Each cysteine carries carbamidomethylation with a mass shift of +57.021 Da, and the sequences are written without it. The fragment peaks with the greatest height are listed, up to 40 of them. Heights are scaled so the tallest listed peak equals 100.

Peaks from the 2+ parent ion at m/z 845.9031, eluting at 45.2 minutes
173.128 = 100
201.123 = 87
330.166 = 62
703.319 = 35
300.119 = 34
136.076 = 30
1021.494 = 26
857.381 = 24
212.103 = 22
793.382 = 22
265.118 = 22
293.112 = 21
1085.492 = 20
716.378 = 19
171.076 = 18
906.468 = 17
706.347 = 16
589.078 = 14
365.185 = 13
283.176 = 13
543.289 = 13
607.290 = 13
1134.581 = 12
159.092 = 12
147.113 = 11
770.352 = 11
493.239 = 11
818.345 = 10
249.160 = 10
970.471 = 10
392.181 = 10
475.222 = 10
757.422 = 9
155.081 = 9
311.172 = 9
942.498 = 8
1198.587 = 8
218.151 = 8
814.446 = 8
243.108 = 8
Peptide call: SLEYLDLSYNQM[Oxidation]AK - confident, 99%
Modifications: oxidation on M12; Molecular formula: C74H115N17O26S; Error: -0.2 ppm; Matched intensity: 72%; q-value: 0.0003; Stretches of unproven order: S1-L2
Interpreted peaks: 147.113 y1, 218.151 y2, 365.185 y3, 493.239 y4, 607.290 y5, 770.352 y6, 857.381 y7, 970.471 y8, 1085.492 y9, 1198.587 y10, 201.123 b2, 330.166 b3, 543.289 y5-CH4SO, 706.347 y6-CH4SO, 906.468 y8-CH4SO, 1021.494 y9-CH4SO, 1134.581 y10-CH4SO, 793.382 y13-H2O^2, 475.222 b4-H2O, 173.128 a2, 243.108 int NQ, 265.118 int EY-CO, 293.112 int EY, 392.181 int YLD, 136.076 immonium Y

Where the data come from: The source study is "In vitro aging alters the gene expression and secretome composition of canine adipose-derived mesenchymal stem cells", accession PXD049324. Sample organism: Canis lupus familiaris. The sample: strain: adipose-derived mesenchymal stem cells; material: secretome (conditioned culture medium); health: healthy donor; medium: serum-free DMEM low glucose, 48 h; extract: TCA/deoxycholate protein precipitation, trypsin digest. Enzyme used for proteolysis: trypsin. MS instrument: Q Exactive Plus.